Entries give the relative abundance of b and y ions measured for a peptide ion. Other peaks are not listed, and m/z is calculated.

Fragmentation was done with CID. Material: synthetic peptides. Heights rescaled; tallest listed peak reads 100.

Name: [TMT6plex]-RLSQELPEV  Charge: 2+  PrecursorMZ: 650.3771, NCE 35
247.129	1	y2
344.182	45	y3
357.727	5	b4++
386.271	4	b1
422.248	50	b5++
457.266	8	y4
478.790	59	b6++
499.355	2	b2
527.316	31	b7++
586.387	4	b3
591.838	79	b8++
714.446	5	b4
843.489	33	b5
914.483	1	y8
956.573	100	b6
1182.668	2	b8

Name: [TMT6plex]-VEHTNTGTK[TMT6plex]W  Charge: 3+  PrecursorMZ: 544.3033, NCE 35
298.174	25	b3++
348.698	60	b4++
360.716	5	y4++
405.719	75	b5++
411.240	10	y5++
456.243	55	b6++
458.281	30	b2
468.261	10	y6++
484.754	35	b7++
518.785	25	y7++
535.277	20	b8++
562.355	60	y2
595.340	85	b3
651.836	5	y9++
663.403	45	y3
696.388	20	b4
713.906	5	b9++
720.424	100	y4
810.431	5	b5
821.472	60	y5
935.515	25	y6

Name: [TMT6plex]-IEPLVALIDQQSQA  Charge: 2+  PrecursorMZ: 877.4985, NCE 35
305.146	2	y3
343.254	6	b1
433.204	3	y4
472.297	12	b2
561.263	2	y5
569.350	7	b3
676.290	42	y6
682.434	11	b4
781.502	48	b5
789.374	25	y7
852.539	33	b6
902.458	13	y8
965.623	35	b7
973.495	26	y9
1072.563	5	y10
1078.707	100	b8
1193.734	14	b9
1282.700	8	y12
1321.793	13	b10
1411.743	4	y13
1449.851	9	b11
1536.883	5	b12

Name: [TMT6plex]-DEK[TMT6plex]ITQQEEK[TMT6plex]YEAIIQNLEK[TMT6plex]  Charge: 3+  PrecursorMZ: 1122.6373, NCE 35
345.197	16	b1
376.276	39	y1
416.252	2	b3++
474.240	7	b2
487.298	5	y6++
505.318	18	y2
543.840	2	y7++
618.402	16	y3
643.880	2	y9++
651.377	5	b7++
715.898	7	b8++
732.445	25	y4
780.419	7	b9++
831.498	20	b3
860.504	32	y5
904.040	18	y11++
944.582	32	b4
959.048	50	b10++
968.561	32	y12++
973.588	57	y6
1033.083	18	y13++
1040.580	34	b11++
1045.629	20	b5
1086.672	36	y7
1097.112	27	y14++
1105.101	91	b12++
1140.620	89	b13++
1157.709	39	y8
1161.141	11	y15++
1173.688	11	b6
1197.162	100	b14++
1211.665	20	y16++
1253.704	55	b15++
1268.207	5	y17++
1286.752	23	y9
1301.747	14	b7
1317.733	32	b16++
1374.755	25	b17++
1430.789	25	b8
1446.836	14	y18++
1449.815	20	y10
1495.818	59	b19++
1511.357	20	y19++
1559.832	16	b9
1807.073	5	y11

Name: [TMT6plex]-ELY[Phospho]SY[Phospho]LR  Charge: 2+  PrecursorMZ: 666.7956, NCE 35
288.203	6	y2
359.213	24	b1
472.297	16	b2
487.693	1	y6++
531.233	2	y3
618.265	100	y4
715.327	16	b3
802.359	4	b4
861.294	19	y5
974.378	23	y6
1045.388	11	b5
1158.472	24	b6

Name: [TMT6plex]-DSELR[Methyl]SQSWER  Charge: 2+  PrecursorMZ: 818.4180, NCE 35
345.197	4	b1
432.229	1	b2
490.241	1	y3
538.286	9	y8++
561.272	7	b3
577.273	2	y4
646.323	100	y10++
666.841	1	b9++
674.356	2	b4
705.331	1	y5
731.362	12	b10++
792.363	7	y6
844.473	2	b5
1059.563	1	b7
1075.564	3	y8
1291.639	2	y10
1461.717	8	b10

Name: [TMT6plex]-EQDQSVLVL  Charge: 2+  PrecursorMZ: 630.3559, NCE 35
231.170	40	y2
344.254	40	y3
602.298	40	b3
916.457	80	b6
1029.541	100	b7

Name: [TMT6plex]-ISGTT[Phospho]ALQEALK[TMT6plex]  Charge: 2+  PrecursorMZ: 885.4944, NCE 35
343.254	28	b1
376.276	71	y1
430.286	11	b2
487.308	8	b3
489.360	28	y2
501.313	6	y7++
560.397	32	y3
588.355	25	b4
591.820	5	y8++
642.344	15	y9++
670.855	15	y10++
689.440	22	y4
714.371	20	y11++
769.369	20	b5
817.498	42	y5
840.407	17	b6
930.582	20	y6
953.491	17	b7
1001.619	100	y7
1081.549	12	b8
1182.633	17	y8
1210.592	11	b9
1281.629	15	b10
1283.681	5	y9
1340.702	8	y10
1394.713	25	b11
1427.734	17	y11

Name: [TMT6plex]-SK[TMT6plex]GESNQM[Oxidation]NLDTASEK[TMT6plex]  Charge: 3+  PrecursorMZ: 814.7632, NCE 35
376.276	21	y1
430.766	21	b4++
505.318	14	y2
531.303	14	b6++
592.350	57	y3
663.387	43	y4
764.435	100	y5
782.414	71	b10++
839.927	71	b11++
860.524	7	b4
879.462	71	y6
884.915	7	y14++
890.451	14	b12++
925.970	21	b13++
992.546	21	y7
1034.007	7	b15++
1061.599	7	b6
1106.589	21	y8
1189.658	14	b7

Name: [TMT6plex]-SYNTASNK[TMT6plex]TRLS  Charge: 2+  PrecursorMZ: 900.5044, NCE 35
317.202	7	b1
375.235	3	y3
476.283	5	y4
480.266	7	b2
594.308	15	b3
603.854	4	y9++
660.875	2	y10++
662.867	3	b8++
695.356	16	b4
713.391	6	b9++
742.407	12	y11++
766.393	16	b5
791.441	100	b10++
847.983	59	b11++
853.425	13	b6
947.584	10	y6
967.468	5	b7
1034.616	22	y7
1105.653	16	y8
1206.700	17	y9
1320.743	16	y10
1324.726	7	b8
1425.774	3	b9
1483.807	12	y11
1581.875	2	b10

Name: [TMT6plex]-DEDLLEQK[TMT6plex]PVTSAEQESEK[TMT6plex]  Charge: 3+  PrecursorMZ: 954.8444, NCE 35
345.197	30	b1
376.276	15	y1
474.240	15	b2
489.751	5	y6++
505.318	15	y2
589.267	95	b3
592.350	25	y3
702.351	25	b4
715.401	100	b8++
717.370	15	y11++
721.393	25	y4
763.927	25	b9++
813.461	35	b10++
815.435	40	b5
849.452	25	y5
863.985	40	b11++
895.999	40	y12++
907.501	50	b12++
943.020	25	b13++
944.477	25	b6
978.494	10	y6
1007.541	35	b14++
1024.549	20	y14++
1049.531	25	y7
1072.536	65	b7
1081.091	25	y15++
1136.563	55	y8
1137.633	35	y16++
1195.147	15	y17++
1237.611	20	y9
1244.129	15	b18++
1429.794	10	b8
1433.732	50	y11

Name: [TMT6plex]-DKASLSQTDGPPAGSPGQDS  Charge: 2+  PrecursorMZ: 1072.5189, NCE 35
345.197	6	b1
349.135	1	y3
473.292	4	b2
503.210	93	y5
544.329	6	b3
590.242	16	y6
616.820	2	b10++
631.361	8	b4
647.263	18	y7
665.346	3	b11++
713.872	2	b12++
718.300	3	y8
744.445	19	b5
749.391	3	b13++
777.902	2	b14++
815.353	14	y9
821.418	10	b15++
831.477	10	b6
869.944	13	b16++
898.455	4	b17++
900.424	3	y19++
912.406	64	y10
959.536	32	b7
962.484	20	b18++
969.427	77	y11
1019.998	39	b19++
1060.584	12	b8
1084.454	4	y12
1175.611	100	b9
1185.502	15	y13
1232.632	67	b10
1313.560	6	y14
1329.685	13	b11
1400.592	17	y15
1426.738	3	b12
1497.775	69	b13
1513.677	2	y16
1554.796	28	b14
1600.708	4	y17
1641.828	79	b15
1671.746	3	y18
1795.902	2	b17
1799.841	2	y19

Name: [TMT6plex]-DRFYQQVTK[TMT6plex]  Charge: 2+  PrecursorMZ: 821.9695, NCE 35
345.197	22	b1
376.276	21	y1
477.323	15	y2
498.290	3	y6++
501.298	4	b2
534.277	3	b6++
571.824	3	y7++
576.392	7	y3
583.811	4	b7++
634.335	3	b8++
648.367	3	b3
649.875	100	y8++
704.450	6	y4
811.430	4	b4
832.509	4	y5
939.489	7	b5
995.572	7	y6
1067.547	4	b6
1142.641	18	y7
1166.616	13	b7
1267.663	7	b8
1298.742	9	y8

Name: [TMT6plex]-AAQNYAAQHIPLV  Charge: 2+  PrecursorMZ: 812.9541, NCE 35
328.223	4	y3
592.804	85	b9++
614.346	1	b4
649.346	100	b10++
697.873	2	b11++
754.415	12	b12++
777.462	2	y7
848.446	2	b6
919.484	4	b7
1047.542	13	b8
1184.601	3	b9
1297.685	13	b10